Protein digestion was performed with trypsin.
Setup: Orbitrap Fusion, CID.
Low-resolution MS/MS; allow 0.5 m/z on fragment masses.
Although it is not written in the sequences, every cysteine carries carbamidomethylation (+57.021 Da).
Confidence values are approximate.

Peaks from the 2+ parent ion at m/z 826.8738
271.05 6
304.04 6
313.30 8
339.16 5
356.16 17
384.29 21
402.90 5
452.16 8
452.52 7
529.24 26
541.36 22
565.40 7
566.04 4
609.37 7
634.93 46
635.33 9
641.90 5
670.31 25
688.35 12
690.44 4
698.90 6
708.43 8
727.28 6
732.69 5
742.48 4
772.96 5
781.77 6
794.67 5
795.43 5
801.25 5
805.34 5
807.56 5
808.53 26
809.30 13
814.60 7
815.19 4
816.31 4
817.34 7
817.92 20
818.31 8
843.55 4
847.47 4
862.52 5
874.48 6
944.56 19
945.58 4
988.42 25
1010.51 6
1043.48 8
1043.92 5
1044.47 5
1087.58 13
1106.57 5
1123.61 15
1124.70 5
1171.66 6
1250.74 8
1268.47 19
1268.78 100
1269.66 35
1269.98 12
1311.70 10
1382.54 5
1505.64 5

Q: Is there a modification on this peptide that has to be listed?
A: No modifications to list.

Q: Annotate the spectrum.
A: 541.36 y5; 688.35 y6 +F; 874.48 y8 +DA; 988.42 y9 +N; 1087.58 y10 +V; 1250.74 y11 +Y; 304.04 b3 +MGD; 670.31 y6-H2O; 742.48 y7-NH3; 817.92 precursor-H2O²⁺

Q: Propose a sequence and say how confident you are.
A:
1. MGDVYVNDAFGTAHR - 99%